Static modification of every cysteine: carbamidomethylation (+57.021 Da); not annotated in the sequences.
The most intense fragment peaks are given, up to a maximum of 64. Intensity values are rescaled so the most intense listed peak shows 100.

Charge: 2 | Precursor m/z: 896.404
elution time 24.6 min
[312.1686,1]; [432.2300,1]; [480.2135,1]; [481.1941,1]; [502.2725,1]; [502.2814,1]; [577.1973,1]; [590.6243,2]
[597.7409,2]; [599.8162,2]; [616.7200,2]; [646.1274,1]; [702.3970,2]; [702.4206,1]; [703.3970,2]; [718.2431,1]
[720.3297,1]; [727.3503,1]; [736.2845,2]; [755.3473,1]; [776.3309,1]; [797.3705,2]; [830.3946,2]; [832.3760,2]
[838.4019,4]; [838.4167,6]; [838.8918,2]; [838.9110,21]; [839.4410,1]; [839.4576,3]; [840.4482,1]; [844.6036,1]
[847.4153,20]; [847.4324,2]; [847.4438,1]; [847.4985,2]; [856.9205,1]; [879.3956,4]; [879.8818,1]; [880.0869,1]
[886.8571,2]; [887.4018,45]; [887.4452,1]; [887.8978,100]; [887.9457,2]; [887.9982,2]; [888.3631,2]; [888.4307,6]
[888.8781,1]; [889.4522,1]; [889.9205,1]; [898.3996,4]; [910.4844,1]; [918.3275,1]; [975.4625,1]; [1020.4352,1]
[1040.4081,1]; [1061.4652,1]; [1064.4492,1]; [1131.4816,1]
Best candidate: QLS(+79.97)ADSAEAHSLNVNR
Estimated probability: 0.60
Runners-up: QLSADS(+79.97)AEAHSLNVNR, probability 0.30
The fragments leave the site open.
Protein: Serine/threonine-protein kinase SIK3 (SIK3, Q9Y2K2); Species: Homo sapiens
Fragment ions, taking the likeliest candidate:
502.27	y4
702.40	y6
839.44	y7
910.48	y8
832.38	y15++
577.20	b5-H2O
847.42	prec-H3PO4++
887.40	prec-H2O++
887.90	prec-NH3++

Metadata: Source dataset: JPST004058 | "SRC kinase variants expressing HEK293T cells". In terms of species, the sample is from Homo sapiens. Sample conditions: strain: HEK293T; material: cell lysate; extract: TiO2 phosphopeptide enrichment. Proteins were proteolysed with trypsin.